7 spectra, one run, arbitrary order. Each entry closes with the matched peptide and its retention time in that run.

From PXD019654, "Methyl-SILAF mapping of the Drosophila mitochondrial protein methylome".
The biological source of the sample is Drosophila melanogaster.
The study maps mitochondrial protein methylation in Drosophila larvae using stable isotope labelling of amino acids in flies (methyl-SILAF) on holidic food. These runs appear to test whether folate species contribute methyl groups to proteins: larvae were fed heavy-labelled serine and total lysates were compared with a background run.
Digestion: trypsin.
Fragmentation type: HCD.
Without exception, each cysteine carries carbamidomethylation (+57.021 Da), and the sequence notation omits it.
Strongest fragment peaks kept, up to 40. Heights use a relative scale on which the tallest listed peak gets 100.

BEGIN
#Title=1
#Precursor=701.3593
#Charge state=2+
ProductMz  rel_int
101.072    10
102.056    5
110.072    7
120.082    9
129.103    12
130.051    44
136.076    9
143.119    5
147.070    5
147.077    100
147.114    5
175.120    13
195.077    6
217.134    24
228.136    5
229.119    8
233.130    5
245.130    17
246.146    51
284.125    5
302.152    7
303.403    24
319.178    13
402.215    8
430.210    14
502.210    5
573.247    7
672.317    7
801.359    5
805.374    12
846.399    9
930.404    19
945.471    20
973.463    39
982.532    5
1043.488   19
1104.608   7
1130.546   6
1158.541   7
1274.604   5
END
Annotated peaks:
147.08 y1 +Q
246.15 y2 +V
228.14 b3 +AVG
573.25 b6 +CGQ
672.32 b7 +V
801.36 b8 +E
930.40 b9 +E
1043.49 b10 +L
130.05 y1-NH3
229.12 y2-NH3
143.12 a2
101.07 Q immonium
102.06 E immonium
Suggested sequence: AVGCGQVEELIVQ
Estimated confidence: very strong
RT: 107.9 min

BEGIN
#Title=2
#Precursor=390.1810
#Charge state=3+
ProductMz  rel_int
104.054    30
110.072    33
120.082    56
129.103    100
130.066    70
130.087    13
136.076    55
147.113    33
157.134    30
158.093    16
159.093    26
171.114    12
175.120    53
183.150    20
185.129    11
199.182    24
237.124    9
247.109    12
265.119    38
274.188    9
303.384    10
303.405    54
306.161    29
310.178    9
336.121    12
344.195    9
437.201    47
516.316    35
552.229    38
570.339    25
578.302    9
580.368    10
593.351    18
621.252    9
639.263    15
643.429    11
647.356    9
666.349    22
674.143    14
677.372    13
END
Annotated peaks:
175.12 y1 +R
306.16 y2 +M
437.20 y3 +M
552.23 y4 +D
639.26 y5 +S
344.20 b3 +KQS
158.09 y1-NH3
621.25 y5-H2O
104.05 M immonium
159.09 W immonium
Suggested sequence: KQSWSDMMR
Estimated confidence: very strong
RT: 78.5 min

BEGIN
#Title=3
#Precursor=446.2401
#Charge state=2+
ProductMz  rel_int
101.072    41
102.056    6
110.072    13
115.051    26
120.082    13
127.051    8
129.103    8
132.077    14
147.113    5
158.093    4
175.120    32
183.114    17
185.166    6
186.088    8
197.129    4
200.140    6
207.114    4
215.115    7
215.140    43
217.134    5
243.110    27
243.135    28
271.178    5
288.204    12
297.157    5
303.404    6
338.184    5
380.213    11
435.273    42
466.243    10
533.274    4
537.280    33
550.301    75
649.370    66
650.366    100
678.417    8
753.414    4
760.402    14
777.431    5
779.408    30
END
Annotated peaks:
175.12 y1 +R
288.20 y2 +I
435.27 y3 +F
550.30 y4 +D
649.37 y5 +V
777.43 y6 +Q
115.05 b2 +GG
243.11 b3 +Q
158.09 y1-NH3
271.18 y2-NH3
533.27 y4-NH3
760.40 y6-NH3
380.21 y6-H2O++
215.12 a3
186.09 int(GQ)
101.07 Q immonium
120.08 F immonium
Suggested sequence: GGQVDFIR
Estimated confidence: very strong
RT: 77.6 min

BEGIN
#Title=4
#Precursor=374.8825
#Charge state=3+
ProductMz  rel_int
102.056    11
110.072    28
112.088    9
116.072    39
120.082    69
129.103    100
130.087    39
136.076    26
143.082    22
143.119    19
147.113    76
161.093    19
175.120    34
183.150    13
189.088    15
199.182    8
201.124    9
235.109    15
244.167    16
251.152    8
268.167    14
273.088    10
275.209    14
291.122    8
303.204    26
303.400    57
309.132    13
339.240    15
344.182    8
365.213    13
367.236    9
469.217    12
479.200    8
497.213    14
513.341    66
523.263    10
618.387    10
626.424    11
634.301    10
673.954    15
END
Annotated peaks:
147.11 y1 +K
303.20 y3 +GV
513.34 y5 +PI
626.42 y6 +I
189.09 b2 +ST
497.21 b5 +GNH
129.10 y1-H2O
130.09 y1-NH3
479.20 b5-H2O
161.09 a2
469.22 a5
268.17 int(PIG)
309.13 int(GNH)
367.24 int(PIGV)
110.07 H immonium
Suggested sequence: STGNHIPIGVK
Estimated confidence: very strong
RT: 63.5 min

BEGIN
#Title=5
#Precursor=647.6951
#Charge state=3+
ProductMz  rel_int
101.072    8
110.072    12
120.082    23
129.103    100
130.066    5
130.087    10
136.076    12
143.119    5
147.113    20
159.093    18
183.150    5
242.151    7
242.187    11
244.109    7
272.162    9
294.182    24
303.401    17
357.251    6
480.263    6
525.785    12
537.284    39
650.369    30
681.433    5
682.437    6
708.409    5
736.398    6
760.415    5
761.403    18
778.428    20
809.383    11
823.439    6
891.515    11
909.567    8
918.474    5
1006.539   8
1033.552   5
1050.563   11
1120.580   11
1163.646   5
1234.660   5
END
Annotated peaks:
147.11 y1 +K
294.18 y2 +F
480.26 y3 +W
537.28 y4 +G
650.37 y5 +I
778.43 y6 +Q
891.52 y7 +L
1006.54 y8 +D
1120.58 y9 +N
736.40 y12++ +HTL
242.19 b2 +IK
708.41 b6
1050.56 b9 +LND
525.79 b9++
1163.65 b10 +L
129.10 y1-H2O
130.09 y1-NH3
761.40 y6-NH3
242.15 int(LQ)
244.11 int(GW)
101.07 Q immonium
110.07 H immonium
120.08 F immonium
159.09 W immonium
Suggested sequence: IKLN(deam)HTLNDLQIGWFK
Estimated confidence: strong
RT: 128.6 min

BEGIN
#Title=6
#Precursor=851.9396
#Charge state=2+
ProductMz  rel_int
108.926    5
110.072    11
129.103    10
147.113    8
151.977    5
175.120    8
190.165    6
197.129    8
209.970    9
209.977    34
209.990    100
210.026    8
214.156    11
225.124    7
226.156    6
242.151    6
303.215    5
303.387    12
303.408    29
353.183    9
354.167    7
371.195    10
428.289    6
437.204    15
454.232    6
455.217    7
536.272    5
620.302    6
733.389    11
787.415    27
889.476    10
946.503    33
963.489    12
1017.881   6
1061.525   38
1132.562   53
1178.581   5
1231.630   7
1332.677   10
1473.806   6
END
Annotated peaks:
175.12 y1 +R
620.30 y5
733.39 y6 +I
889.48 y8 +GV
946.50 y9 +G
1061.53 y10 +N(deam)
1132.56 y11 +A
1231.63 y12 +V
1332.68 y13 +T
242.15 b2 +QL
371.20 b3 +E
225.12 b2-NH3
353.18 b3-H2O
354.17 b3-NH3
454.23 b4-H2O
455.22 b4-NH3
214.16 a2
Suggested sequence: QLETVAN(deam)GGVITNETR
Estimated confidence: very strong
RT: 81.2 min

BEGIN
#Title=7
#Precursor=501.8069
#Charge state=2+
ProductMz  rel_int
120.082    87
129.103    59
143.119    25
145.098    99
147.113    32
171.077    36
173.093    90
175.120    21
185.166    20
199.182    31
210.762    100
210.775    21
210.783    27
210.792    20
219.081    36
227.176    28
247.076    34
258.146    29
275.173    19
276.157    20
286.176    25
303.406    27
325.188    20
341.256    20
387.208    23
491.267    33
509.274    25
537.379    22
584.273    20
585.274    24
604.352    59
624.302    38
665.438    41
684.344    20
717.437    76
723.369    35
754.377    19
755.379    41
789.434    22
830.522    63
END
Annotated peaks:
147.11 y1 +K
491.27 y4 +CLA
604.35 y5 +L
717.44 y6 +L
830.52 y7 +L
173.09 b2 +TA
286.18 b3 +L
129.10 y1-H2O
145.10 a2
387.21 int(LLC)
Suggested sequence: TALLLCLAK
Estimated confidence: very strong
RT: 112.7 min